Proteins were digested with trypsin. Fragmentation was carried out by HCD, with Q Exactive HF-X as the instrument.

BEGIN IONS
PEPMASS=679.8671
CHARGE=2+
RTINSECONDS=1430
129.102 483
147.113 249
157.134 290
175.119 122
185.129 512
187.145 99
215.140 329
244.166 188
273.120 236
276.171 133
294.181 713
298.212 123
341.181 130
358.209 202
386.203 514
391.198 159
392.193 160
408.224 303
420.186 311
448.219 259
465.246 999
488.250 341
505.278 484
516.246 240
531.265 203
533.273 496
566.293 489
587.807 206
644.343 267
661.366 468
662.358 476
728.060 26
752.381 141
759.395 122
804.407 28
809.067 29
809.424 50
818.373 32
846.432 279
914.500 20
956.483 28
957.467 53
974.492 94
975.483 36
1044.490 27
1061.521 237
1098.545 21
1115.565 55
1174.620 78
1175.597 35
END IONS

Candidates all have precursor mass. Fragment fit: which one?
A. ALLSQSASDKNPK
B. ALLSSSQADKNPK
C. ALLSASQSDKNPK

Choose A, ALLSQSASDKNPK. The matched b and y ions number 14 for A, 12 for B and 12 for C.

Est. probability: 0.99
Peaks accounted for: 185.129 (b(2)), 129.102 (y(1)-H2O), 157.134 (a(2)), 846.432 (y(8)), 644.343 (y(12)^2), 147.113 (y(1)), 1061.521 (y(10)), 587.807 (y(11)^2), 531.265 (y(10)^2), 358.209 (y(3)), 244.166 (y(2)), 341.181 (y(3)-NH3), 298.212 (b(3)), 759.395 (y(7)), 974.492 (y(9)), 1174.620 (y(11)), 1115.565 (b(11)), 957.467 (y(9)-NH3), 956.483 (y(9)-H2O), 1044.490 (y(10)-NH3), 1098.545 (b(11)-NH3)